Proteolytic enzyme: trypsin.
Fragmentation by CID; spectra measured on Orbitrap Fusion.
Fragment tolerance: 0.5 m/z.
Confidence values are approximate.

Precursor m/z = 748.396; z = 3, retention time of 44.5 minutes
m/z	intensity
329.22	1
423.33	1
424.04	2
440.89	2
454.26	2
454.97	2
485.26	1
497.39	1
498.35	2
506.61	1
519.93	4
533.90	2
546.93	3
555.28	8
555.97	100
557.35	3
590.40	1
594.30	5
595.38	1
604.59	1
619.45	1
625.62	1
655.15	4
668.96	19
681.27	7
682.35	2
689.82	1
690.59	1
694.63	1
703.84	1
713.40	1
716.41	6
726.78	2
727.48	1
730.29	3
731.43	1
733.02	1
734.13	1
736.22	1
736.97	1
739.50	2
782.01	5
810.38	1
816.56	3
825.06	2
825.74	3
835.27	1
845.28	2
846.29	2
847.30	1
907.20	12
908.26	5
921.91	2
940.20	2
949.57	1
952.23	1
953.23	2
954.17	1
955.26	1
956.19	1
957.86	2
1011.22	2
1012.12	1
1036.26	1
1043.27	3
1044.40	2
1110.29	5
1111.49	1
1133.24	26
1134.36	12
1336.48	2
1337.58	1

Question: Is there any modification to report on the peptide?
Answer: Reportable modification: yes; a TMT 6/10/11-plex tag on the N-terminus and a TMT 6/10/11-plex tag on K1.

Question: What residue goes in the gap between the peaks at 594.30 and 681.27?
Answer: The interval measures 86.97 and matches serine (S), residue mass 87.03.

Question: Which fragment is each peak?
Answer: y(6) 594.30; y(7) +S 681.27; y(9) +PE 907.20; y(9)++ 454.26; y(11) +PE 1133.24; b(5)++ 498.35; b(6) +D 1110.29; b(6)++ 555.97; b(8) +PE 1336.48; b(8)++ 668.96; b(10)++ +PE 782.01; b(11)++ +S 825.06; y(6) isotope 595.38; y(7) isotope 682.35; b(6) isotope 1111.49; y(11) isotope 1134.36; b(8) isotope 1337.58

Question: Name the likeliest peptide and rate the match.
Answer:
1. (tmt)-K(tmt)TGYSDPEPESPPAPGR, firm

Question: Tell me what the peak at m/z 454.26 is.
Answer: That's y(9)++ at m/z 454.26, in other words the last 9 residues (PESPPAPGR), charge 2+.

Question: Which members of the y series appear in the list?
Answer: y6, y7, y9 and y11.